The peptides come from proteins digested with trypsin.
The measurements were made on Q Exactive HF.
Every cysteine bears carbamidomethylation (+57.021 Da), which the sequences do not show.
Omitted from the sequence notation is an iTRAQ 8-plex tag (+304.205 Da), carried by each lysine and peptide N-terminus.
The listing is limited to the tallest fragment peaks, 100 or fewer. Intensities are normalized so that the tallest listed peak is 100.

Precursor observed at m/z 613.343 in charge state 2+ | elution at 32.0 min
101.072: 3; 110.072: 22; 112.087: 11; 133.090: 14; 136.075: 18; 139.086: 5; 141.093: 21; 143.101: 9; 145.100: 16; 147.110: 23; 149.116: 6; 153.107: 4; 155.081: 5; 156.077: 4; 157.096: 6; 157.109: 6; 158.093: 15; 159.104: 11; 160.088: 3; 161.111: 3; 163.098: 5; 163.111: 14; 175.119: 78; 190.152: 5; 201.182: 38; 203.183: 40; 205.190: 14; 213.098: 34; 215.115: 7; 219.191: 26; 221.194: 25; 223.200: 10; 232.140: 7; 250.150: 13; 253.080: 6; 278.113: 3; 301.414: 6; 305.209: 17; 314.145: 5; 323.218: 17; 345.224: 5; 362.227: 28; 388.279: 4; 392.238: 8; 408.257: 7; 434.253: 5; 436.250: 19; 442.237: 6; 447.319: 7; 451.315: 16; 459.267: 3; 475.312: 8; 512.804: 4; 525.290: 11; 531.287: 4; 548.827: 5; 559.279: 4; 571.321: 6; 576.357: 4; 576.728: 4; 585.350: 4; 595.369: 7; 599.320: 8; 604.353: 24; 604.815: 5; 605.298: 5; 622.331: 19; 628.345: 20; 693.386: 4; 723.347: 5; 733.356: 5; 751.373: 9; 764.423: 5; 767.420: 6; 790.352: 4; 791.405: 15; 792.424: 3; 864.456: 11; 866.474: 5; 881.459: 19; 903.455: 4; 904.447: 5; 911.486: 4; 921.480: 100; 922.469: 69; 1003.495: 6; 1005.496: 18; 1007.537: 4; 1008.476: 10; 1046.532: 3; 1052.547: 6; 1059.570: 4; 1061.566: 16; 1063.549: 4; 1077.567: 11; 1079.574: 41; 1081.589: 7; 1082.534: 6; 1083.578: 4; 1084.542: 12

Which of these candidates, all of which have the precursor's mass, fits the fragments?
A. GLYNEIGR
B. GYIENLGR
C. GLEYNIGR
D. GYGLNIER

(C)
Matched ions (b and y): 8 for A, 9 for B, 12 for C and 5 for D.

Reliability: secure, 99%
Ion assignments: immonium R-NH3 (112.087) | immonium Y (136.075) | y1-H2O (157.109) | y1-NH3 (158.093) | y1 (175.119) | y2-NH3 (215.115) | y2 (232.140) | y3 (345.224) | b1 (362.227) | y4-NH3 (442.237) | a2 (447.319) | y4 (459.267) | b2 (475.312) | a3 (576.357) | b3 (604.353) | y5-NH3 (605.298) | y5 (622.331) | y6-H2O (733.356) | y6 (751.373) | b4 (767.420) | y7 (864.456) | b5 (881.459)